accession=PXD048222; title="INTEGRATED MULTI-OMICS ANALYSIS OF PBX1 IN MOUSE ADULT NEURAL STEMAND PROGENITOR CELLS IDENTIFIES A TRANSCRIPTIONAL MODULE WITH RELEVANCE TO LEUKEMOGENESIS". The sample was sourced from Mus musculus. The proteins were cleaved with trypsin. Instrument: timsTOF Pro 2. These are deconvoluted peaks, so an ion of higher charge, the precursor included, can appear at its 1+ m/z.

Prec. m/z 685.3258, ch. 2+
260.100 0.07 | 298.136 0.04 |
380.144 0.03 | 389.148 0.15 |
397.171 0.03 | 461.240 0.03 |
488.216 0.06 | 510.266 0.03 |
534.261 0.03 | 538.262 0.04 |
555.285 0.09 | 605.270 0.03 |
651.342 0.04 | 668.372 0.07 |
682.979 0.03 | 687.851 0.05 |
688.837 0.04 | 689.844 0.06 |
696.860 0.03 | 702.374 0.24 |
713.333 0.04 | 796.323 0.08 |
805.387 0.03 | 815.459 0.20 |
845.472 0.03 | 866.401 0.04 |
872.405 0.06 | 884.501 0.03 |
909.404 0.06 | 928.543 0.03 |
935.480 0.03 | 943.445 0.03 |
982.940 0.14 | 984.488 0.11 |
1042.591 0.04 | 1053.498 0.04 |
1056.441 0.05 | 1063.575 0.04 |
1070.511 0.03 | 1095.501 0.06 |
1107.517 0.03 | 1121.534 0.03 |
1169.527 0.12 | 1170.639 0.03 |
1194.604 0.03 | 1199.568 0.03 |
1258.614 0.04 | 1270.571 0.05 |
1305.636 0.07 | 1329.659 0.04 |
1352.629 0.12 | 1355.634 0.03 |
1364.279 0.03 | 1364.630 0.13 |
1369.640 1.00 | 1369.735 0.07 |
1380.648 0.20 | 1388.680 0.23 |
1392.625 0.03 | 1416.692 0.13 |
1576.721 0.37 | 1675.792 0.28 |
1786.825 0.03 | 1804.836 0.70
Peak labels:
m/z 461.240: b4
m/z 534.261: y5
m/z 796.323: y7
m/z 909.404: y8
m/z 1056.441: y9
m/z 1169.527: y10
m/z 1270.571: y11
m/z 1369.640: p
Possible sequences:
1. VTLM[Oxidation]LM[Oxidation]DQGSSR [90%]
PTMs: oxidation on M4 and oxidation on M6
Monoisotopic mass: 1368.6377 Da
Mass error: -0.5 ppm
Explained intensity: 23%
Cleavages seen: 6 of 11
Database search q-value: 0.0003
Source protein: TNF receptor-associated factor 3 (Traf3, Q60803)
Order taken from the database: M6-D7, Q8-R12